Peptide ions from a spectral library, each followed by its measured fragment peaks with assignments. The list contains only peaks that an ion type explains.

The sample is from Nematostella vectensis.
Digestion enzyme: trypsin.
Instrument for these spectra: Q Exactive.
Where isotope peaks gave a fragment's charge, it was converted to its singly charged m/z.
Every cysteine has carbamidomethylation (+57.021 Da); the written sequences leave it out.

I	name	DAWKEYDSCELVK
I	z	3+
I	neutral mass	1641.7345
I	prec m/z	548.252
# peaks
129.102:80 y1-H2O
130.086:34 y1-NH3
136.076:41 imm(Y)
147.113:57 y1
159.076:100 a2
159.092:56 imm(W)
187.071:29 b2
246.181:48 y2
444.224:12 internal-WKE
635.805:15 y10++
648.340:13 y5
735.368:32 y6
1013.461:14 y8
1142.504:33 y9
1456.679:20 y11
Reliability: 99%

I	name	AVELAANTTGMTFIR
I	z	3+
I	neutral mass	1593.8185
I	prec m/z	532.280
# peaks
115.087:6 internal-AA-CO
120.081:22 imm(F)
143.081:6 internal-AA
143.118:92 a2
157.134:7 internal-LA-CO
158.092:7 y1-NH3
171.113:50 b2
175.119:38 y1
185.128:7 internal-LA
186.087:6 internal-AN
201.123:6 internal-VE-CO
215.139:18 internal-EL-CO
216.098:6 internal-NT
221.128:7 internal-TF-CO
225.122:5 internal-EL-H2O
229.118:6 internal-VE
243.133:15 internal-EL
249.124:4 internal-TF
288.202:46 y2
296.160:13 internal-ELA-H2O
300.155:19 b3
314.170:11 internal-ELA
413.241:5 b4
435.271:17 y3
484.279:6 b5
536.321:35 y4
667.359:17 y5
724.379:100 y6
807.420:4 y7-H2O
825.428:32 y7
926.475:11 y8
1022.508:5 y9-H2O
1040.519:10 y9
1093.540:8 y10-H2O
1111.558:6 y10
1182.598:4 y11
Reliability: 99%